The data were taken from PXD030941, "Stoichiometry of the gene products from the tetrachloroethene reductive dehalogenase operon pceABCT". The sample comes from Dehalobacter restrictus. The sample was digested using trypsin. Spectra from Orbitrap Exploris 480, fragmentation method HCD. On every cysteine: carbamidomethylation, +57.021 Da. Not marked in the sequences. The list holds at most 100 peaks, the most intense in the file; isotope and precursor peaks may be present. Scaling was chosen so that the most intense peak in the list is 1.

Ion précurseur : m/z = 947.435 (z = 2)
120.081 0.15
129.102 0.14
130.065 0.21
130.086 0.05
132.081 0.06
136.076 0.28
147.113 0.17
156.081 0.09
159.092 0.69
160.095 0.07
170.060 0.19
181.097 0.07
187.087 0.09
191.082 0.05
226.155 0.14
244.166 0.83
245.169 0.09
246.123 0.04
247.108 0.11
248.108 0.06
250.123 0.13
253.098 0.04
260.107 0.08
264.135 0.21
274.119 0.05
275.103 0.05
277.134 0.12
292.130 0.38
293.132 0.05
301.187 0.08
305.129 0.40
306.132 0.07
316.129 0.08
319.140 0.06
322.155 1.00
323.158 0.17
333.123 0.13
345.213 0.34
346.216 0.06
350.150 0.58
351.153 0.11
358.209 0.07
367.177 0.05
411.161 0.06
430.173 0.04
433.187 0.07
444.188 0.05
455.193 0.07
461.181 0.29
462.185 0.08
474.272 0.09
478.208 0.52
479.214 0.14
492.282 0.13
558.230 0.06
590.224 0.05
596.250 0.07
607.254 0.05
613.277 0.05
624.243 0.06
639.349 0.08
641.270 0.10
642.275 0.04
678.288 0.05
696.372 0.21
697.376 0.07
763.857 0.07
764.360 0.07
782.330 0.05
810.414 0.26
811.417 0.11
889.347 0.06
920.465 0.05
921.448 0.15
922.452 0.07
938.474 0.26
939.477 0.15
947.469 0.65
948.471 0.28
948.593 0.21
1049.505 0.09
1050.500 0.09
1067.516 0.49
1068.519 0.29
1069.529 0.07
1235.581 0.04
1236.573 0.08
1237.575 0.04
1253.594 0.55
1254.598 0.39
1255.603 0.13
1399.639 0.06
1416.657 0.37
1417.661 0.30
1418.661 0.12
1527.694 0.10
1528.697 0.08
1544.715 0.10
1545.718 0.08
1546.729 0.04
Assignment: WYQYWEQNGFFTPK - 0.99
Molecular formula: C94H116N20O23
Monoisotopic mass: 1892.8522 Da
Matched intensity: 76%
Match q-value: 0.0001
Protein's organism: Dehalobacter restrictus
Precursor neutral mass: 1892.855 Da
Order not fixed by the main ion series: W1-Y2
Fragment annotation:
ion	m/z
imm. F	120.08
y1-H2O+	129.10
y1-NH3+	130.09
imm. Y	136.08
y1+	147.11
imm. W	159.09
imm. W iso1	160.10
y2-H2O+	226.16
y2+	244.17
y2+ iso1	245.17
internal YQ-CO	264.14
internal YQ	292.13
internal YQ iso1	293.13
internal WE	316.13
internal NGF	319.14
a2+	322.16
a2+ iso1	323.16
y3+	345.21
y3+ iso1	346.22
b2+	350.15
b2+ iso1	351.15
internal WEQ	444.19
internal YQY	455.19
b3-NH3+	461.18
b3-NH3+ iso1	462.19
y4-H2O+	474.27
b3+	478.21
b3+ iso1	479.21
y4+	492.28
internal WEQN	558.23
internal QYWE	607.25
a4+	613.28
b4-NH3+	624.24
y5+	639.35
b4+	641.27
b4+ iso1	642.28
y6+	696.37
y6+ iso1	697.38
y12-H2O++	763.86
y12-H2O++ iso1	764.36
y7+	810.41
y7+ iso1	811.42
y8-H2O+	920.47
y8-NH3+	921.45
y8-NH3+ iso1	922.45
y8+	938.47
y8+ iso1	939.48
y9-H2O+	1049.51
y9-H2O+ iso1	1050.50
y9+	1067.52
y9+ iso1	1068.52
y9+ iso2	1069.53
y10-H2O+	1235.58
y10-NH3+	1236.57
y10-NH3+ iso1	1237.58
y10+	1253.59
y10+ iso1	1254.60
y10+ iso2	1255.60
y11-NH3+	1399.64
y11+	1416.66
y11+ iso1	1417.66
y11+ iso2	1418.66
y12-NH3+	1527.69
y12-NH3+ iso1	1528.70
y12+	1544.72
y12+ iso1	1545.72
y12+ iso2	1546.73